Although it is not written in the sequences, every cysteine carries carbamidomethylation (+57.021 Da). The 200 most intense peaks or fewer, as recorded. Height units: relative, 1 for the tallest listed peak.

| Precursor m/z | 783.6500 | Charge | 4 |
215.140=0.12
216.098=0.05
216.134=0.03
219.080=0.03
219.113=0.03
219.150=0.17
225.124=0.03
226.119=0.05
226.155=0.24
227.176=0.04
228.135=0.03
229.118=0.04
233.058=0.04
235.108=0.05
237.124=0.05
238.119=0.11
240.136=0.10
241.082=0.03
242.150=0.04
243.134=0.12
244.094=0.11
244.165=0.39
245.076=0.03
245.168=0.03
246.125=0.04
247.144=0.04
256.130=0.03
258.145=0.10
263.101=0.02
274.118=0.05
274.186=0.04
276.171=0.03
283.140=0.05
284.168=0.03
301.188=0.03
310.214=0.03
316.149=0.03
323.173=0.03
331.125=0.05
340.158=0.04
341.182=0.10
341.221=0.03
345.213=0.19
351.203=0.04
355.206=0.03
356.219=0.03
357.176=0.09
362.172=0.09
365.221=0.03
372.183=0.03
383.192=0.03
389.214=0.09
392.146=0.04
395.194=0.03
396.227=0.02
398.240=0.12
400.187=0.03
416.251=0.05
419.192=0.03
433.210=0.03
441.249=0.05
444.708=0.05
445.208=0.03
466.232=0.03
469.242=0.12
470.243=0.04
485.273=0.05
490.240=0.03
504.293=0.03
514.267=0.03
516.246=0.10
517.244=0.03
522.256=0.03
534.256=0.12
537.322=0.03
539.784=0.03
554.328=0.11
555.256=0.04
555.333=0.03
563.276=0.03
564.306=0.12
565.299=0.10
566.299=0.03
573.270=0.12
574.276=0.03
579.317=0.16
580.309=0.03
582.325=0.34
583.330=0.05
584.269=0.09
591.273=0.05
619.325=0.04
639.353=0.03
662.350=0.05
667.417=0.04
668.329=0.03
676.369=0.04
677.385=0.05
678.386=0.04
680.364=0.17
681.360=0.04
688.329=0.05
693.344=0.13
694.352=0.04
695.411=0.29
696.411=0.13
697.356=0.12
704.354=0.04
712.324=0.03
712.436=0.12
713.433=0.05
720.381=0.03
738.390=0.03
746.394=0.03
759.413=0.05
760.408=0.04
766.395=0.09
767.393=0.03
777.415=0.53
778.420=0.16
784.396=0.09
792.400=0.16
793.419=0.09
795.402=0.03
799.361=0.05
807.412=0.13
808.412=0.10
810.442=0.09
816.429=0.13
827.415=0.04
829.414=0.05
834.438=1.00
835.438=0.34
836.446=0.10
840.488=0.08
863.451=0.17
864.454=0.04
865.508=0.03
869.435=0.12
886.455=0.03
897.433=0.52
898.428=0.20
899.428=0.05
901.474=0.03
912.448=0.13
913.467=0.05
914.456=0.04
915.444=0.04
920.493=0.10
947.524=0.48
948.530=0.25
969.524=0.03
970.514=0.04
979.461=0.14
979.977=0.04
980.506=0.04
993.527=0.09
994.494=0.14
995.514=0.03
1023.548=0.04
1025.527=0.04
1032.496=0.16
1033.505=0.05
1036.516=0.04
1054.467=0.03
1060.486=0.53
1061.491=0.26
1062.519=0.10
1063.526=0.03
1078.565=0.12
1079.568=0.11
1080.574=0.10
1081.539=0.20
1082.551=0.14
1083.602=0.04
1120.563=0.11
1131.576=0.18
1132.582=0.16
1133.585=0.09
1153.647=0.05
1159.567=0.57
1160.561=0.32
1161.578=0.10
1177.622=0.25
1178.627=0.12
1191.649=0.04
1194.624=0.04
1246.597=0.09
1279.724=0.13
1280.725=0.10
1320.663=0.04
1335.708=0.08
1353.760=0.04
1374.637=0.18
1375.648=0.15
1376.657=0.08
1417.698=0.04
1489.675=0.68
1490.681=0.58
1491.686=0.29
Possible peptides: {"AYLRDFMYVSQDPKDQLLLGPTYATPK as its M+1 isotope": "80%", "AYLRDFMYVSQDPKDQ[+0.9840]LLLGPTYATPK": "10%"}
Deamidation and a 13C precursor both add about 1 Da.
Source protein: Trifunctional enzyme subunit beta, mitochondrial (HADHB, P55084) | Species: Homo sapiens | Observed mass: 3130.571 Da (M+1 peak)
Identified fragments, taking the likeliest candidate: 834.438 [y8+], 1489.675 [b12+], 1490.681 [b12+ 13C], 1159.567 [b9+], 1060.486 [b8+], 777.415 [y7+], 897.433 [b7+], 947.524 [y9+], 244.165 [y2+], 835.438 [y8+ 13C], 582.325 [internal PKDQL], 1160.561 [b9+ 13C], 695.411 [internal PKDQLL], 1491.686 [b12+ 13C2], 1061.491 [b8+ 13C], 948.530 [y9+ 13C], 226.155 [y2-H2O+], 898.428 [b7+ 13C], 345.213 [y3+], 1131.576 [a9+], 1374.637 [b11+], 680.364 [y6+], 1032.496 [a8+], 778.420 [y7+ 13C], 1132.582 [a9+ 13C], 579.317 [y5+], 1375.648 [b11+ 13C], 979.461 [b16++], 816.429 [y8-H2O+], 696.411 [internal PKDQLL 13C], 469.242 [internal QDPK], 398.240 [y4-H2O+], 534.256 [internal PTYAT], 869.435 [a7+], 238.119 [internal GPT-H2O], 244.094 [internal QD], 836.446 [y8+ 13C2], 341.182 [internal DPK], 362.172 [internal PTY], 357.176 [internal DQL], 766.395 [b6+], 389.214 [y7++], 1246.597 [b10+], 1133.585 [a9+ 13C2], 1376.657 [b11+ 13C2], 583.330 [internal PKDQL 13C], 416.251 [y4+], 759.413 [y7-H2O+], 216.098 [internal SQ], 899.428 [b7+ 13C2], 485.273 [internal KDQL], 235.108 [b2+], 1033.505 [a8+ 13C], 331.125 [internal SQD], 662.350 [y6-H2O+], 227.176 [internal LL], 915.444 [b15++], 619.325 [b5+], 470.243 [internal QDPK 13C], 242.150 [internal QL], 256.130 [internal GPT], 419.192 [internal GPTY], 738.390 [a6+], 995.514 [b26+++], 767.393 [b6+ 13C], 245.168 [y2+ 13C], 504.293 [b4+], 433.210 [internal PTYA], 263.101 [internal DF]

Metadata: In terms of species, the sample is from Homo sapiens. Conditions of this sample: material: colon mucosa biopsy (sigmoid); clinical group: ulcerative colitis (non-inflamed tissue); method: nanoLC C18, Q Exactive Plus, positive DDA, label-free. The enzyme used for digestion was trypsin. Method used for fragmentation: HCD.